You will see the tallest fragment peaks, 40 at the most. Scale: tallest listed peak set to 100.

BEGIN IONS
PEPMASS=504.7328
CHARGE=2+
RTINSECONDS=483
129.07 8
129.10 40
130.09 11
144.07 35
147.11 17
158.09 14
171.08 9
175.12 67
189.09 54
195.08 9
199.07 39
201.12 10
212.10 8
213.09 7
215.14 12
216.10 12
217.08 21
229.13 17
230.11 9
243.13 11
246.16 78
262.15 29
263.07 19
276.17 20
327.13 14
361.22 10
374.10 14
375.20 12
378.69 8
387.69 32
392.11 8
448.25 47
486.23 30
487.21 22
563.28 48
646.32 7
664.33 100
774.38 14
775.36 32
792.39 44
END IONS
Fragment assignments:
mz,ion
158.09,y_1-NH3
175.12,y_1
189.09,a_2
199.07,b_2-H2O
212.10,int TQ-H2O
217.08,b_2
230.11,int TQ
262.15,y_2
327.13,b_3-H2O
361.22,y_3
387.69,y_7-H2O++
448.25,y_4
563.28,y_5
646.32,y_6-H2O
664.33,y_6
774.38,y_7-H2O
775.36,y_7-NH3
792.39,y_7
First choice: DTQTDSVSR
Confidence in the match: 99%
PTMs: none
Elemental formula: C38H65N13O19
Calculated mass: 1007.4520 Da
Precursor mass error: -0.9 ppm
Intensity explained: 59%
Cleavages seen: 7 of 8
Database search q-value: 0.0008

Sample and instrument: The sample: strain: H9c2. Proteins were cut into peptides with trypsin. The peptide ions were fragmented by HCD.